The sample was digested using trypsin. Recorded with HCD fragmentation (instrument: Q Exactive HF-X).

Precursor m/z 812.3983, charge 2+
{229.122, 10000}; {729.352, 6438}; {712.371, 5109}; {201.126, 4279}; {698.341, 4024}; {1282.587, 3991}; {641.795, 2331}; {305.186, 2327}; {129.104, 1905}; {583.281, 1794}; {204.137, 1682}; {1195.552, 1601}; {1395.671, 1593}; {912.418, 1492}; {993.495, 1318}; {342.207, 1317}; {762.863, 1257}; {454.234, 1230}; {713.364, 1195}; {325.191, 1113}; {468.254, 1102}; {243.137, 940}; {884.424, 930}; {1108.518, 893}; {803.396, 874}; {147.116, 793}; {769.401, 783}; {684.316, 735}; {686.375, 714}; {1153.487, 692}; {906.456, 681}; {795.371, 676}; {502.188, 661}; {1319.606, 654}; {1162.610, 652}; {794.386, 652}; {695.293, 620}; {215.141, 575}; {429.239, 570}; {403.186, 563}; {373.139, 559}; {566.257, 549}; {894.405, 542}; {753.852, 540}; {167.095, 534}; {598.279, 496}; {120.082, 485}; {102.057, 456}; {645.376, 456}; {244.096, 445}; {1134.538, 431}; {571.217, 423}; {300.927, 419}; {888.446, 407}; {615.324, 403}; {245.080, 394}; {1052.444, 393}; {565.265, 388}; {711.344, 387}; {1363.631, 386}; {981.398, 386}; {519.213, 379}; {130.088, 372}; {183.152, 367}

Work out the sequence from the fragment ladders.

Given a precursor m/z of 812.3983 and a charge of 2+, the neutral mass equals 1622.782 Da.

Starting from water plus a proton (19.018), the y series reads from the C-terminus:
y1 147.116: +128.098 = K
y2 204.137: +57.021 = G
y3 305.186: +101.049 = T
y4 468.254: +163.068 = Y
y5 615.324: +147.070 = F
y6 712.371: +97.047 = P
y7 906.456: +194.085 = H(+57.02)
y8 993.495: +87.039 = S
y9 1108.518: +115.023 = D
y10 1195.552: +87.034 = S
y11 1282.587: +87.035 = S
y12 1395.671: +113.084 = L/I
Last y ion to MH+: 228.12 = a gap consistent with D + L/I, or E + V

Beginning at a proton (1.007), read the b ions from the N-terminus:
b2 229.122: +228.115 = a gap consistent with D + L/I, or E + V
b3 342.207: +113.085 = L/I
b4 429.239: +87.032 = S
b(n) 912.418: +483.179 = unidentified residues
b(n) 1319.606: +407.188 = unidentified residues
Delta mass, final b ion to full peptide (MH+ minus water): 286.17 = unidentified residues

The steps fix [gap 228.115]LSSDSH(+57.02)PFYTGK, where a mass stands for residues that they leave open. Mass does not tell L from I, so L stands for either.

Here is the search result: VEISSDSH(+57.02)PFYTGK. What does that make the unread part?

VE weighs 228.111, for the gap of 228.115.
Its calculated mass is 1622.758 Da, and the precursor gives 1622.782.

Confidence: 0.90
Fragment ions: 147.116 = y1 | 204.137 = y2 | 305.186 = y3 | 468.254 = y4 | 615.324 = y5 | 712.371 = y6 | 906.456 = y7 | 993.495 = y8 | 1108.518 = y9 | 1195.552 = y10 | 598.279 = y10(2+) | 1282.587 = y11 | 641.795 = y11(2+) | 1395.671 = y12 | 698.341 = y12(2+) | 762.863 = y13(2+) | 229.122 = b2 | 342.207 = b3 | 429.239 = b4 | 912.418 = b8 | 1319.606 = b11 | 129.104 = y1-H2O | 130.088 = y1-NH3 | 888.446 = y7-H2O | 753.852 = y13-H2O(2+) | 894.405 = b8-H2O | 201.126 = a2 | 884.424 = a8 | 803.396 = precursor-H2O(2+) | 215.141 = int EI-CO | 243.137 = int EI | 403.186 = int ISSD | 102.057 = imm(E) | 120.082 = imm(F)